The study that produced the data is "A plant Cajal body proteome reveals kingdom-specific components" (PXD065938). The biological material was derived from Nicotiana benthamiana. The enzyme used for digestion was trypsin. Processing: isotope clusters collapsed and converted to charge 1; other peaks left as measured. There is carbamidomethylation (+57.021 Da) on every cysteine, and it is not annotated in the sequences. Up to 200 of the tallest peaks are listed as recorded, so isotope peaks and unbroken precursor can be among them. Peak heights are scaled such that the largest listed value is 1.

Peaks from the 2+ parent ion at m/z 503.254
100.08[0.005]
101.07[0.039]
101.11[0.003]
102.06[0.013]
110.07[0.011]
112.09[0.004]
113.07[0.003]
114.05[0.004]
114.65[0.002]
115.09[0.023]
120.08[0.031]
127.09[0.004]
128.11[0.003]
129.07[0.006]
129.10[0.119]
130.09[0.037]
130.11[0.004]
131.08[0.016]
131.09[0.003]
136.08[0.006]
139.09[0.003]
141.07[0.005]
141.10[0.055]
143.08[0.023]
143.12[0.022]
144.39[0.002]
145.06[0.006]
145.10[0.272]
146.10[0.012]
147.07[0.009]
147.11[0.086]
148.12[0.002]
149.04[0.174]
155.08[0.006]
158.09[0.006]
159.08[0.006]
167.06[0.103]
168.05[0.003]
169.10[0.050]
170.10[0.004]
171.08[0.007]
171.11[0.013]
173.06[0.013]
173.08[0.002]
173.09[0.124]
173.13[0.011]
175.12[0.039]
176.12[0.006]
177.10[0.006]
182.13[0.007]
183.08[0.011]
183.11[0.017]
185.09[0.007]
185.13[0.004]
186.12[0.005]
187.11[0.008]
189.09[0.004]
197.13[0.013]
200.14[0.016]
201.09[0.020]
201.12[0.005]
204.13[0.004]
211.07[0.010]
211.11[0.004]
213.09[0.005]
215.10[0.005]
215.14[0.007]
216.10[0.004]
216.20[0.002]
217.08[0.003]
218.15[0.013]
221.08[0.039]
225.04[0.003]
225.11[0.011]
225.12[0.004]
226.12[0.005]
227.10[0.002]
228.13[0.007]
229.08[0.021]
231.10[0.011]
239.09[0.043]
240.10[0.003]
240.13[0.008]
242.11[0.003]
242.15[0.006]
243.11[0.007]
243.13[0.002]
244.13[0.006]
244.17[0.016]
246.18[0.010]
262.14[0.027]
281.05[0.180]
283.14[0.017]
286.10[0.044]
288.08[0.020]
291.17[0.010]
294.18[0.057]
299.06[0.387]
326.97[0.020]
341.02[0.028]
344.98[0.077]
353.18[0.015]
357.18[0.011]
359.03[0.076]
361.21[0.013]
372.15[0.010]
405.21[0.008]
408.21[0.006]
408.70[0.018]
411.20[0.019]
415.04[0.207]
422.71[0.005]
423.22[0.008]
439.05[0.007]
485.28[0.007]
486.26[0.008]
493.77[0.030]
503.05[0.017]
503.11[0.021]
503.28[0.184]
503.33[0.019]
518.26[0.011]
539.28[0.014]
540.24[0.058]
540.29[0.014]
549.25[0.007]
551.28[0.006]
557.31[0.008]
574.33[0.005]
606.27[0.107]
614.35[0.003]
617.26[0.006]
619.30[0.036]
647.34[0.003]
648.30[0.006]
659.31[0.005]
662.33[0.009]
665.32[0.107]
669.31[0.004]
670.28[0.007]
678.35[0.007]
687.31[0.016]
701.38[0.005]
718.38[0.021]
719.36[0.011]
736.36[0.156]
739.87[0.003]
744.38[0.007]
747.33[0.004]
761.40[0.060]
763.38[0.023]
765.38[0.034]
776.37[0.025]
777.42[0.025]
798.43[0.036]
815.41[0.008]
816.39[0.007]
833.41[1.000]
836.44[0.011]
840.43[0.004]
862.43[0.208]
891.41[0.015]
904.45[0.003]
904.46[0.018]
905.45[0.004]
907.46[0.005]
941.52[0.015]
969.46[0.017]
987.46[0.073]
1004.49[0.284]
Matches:
1. TAPANQEFK (99%)
Chemical formula: C44H68N12O15; Calculated mass: 1004.4927 Da; Matched intensity: 39%; Bond coverage: 8 of 8; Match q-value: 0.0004; Observed mass: 1004.493 Da
Ions assigned:
147.11	y1
294.18	y2
423.22	y3
551.28	y4
665.32	y5
736.36	y6
833.41	y7
904.46	y8
173.09	b2
129.10	y1-H2O
130.09	y1-NH3
405.21	y3-H2O
648.30	y5-NH3
815.41	y7-H2O
816.39	y7-NH3
408.21	y7-H2O^2+
408.70	y7-NH3^2+
155.08	b2-H2O
145.10	a2
242.15	a3
240.13	int APA
283.14	int PAN
372.15	int NQE
411.20	int PANQ
540.24	int PANQE
687.31	int PANQEF
101.07	Q immonium
101.11	K immonium
102.06	E immonium
120.08	F immonium
130.11	y1-H2O isotope
131.09	y1-NH3 isotope
146.10	a2 isotope
148.12	y1 isotope